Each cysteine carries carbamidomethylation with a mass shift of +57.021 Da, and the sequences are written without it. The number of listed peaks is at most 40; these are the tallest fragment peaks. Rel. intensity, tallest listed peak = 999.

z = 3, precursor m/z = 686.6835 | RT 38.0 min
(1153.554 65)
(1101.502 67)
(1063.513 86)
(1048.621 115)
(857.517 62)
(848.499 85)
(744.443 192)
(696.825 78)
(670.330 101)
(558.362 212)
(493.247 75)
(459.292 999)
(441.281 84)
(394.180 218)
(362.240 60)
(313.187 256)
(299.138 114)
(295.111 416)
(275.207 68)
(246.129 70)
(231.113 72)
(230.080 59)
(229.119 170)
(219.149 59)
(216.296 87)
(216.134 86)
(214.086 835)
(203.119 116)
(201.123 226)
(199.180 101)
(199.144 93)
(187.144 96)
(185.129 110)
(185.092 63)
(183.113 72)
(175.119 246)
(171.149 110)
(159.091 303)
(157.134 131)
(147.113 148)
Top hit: FM(+15.99)VVFDTGSSNLWVPSKK
How sure: firm, 99%
Modified residues: oxidation on M2
Calculated monoisotopic mass: 2057.0292 Da
Precursor error: -0.3 ppm
Bond coverage: 10 of 17
Order not shown by the fragments: F1-M2, F5-N11
Ion assignments:
459.29 → y4
295.11 → b2
159.09 → immonium W
313.19 → internal PSK
394.18 → b3
558.36 → y5
744.44 → y6
147.11 → y1
171.15 → internal VV-CO
199.14 → internal VV
216.13 → internal SK
441.28 → y4-H2O
493.25 → b4
231.11 → b2-CH4SO
275.21 → y2
185.09 → internal PS
857.52 → y7
362.24 → y3

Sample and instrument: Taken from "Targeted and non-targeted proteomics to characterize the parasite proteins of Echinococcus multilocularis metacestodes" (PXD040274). Sampled organism(s): Echinococcus multilocularis. Sample details: material: metacestode vesicle tissue; method: nanoLC C18, Q Exactive, data-dependent label-free. The digestion used trypsin. The method of fragmentation was HCD.